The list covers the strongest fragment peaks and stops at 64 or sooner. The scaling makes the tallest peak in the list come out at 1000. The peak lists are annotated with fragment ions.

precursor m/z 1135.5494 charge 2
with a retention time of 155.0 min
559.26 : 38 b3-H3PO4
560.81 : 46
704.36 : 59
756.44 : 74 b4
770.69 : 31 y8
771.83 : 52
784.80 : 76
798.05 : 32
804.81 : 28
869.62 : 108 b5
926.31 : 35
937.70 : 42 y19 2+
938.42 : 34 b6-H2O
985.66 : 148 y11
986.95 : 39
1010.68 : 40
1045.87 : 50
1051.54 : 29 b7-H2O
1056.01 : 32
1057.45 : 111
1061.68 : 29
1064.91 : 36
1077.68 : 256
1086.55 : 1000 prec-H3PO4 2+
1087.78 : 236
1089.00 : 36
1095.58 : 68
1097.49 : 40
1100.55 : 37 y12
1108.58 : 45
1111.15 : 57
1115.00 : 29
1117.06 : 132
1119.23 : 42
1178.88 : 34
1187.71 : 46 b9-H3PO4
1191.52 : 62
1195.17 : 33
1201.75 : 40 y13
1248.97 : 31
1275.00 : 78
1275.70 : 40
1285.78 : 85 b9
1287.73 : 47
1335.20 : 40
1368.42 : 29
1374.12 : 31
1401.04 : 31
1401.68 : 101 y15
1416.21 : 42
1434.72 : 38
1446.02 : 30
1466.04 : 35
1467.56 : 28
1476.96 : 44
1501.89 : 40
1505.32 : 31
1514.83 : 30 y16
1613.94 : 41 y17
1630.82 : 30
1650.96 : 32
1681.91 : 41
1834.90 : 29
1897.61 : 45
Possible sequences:
1. (tmt)-S(ph)MEVLSITDAGSGGSPVPTR, probable, 90%
Mods: a TMT 6/10/11-plex tag on the N-terminus and phosphorylation on S1
Precursor error: -1.0 ppm
Source protein: Serine/threonine-protein kinase BRSK1 (Brsk1, Q5RJI5)
Location: 399-418
Protein's organism: Mus musculus
Neutral mass: 2269.084 Da

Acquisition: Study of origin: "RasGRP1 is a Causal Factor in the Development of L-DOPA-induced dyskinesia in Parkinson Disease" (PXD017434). This sample is of Mus musculus origin. Experimental condition: material: striatum; treatment: L-DOPA; extract: phosphopeptide enrichment (Fe-NTA). Protein cleavage by trypsin. MS2 spectra: CID, acquired on Orbitrap Fusion. MS2 resolution: low (0.5 m/z tolerance).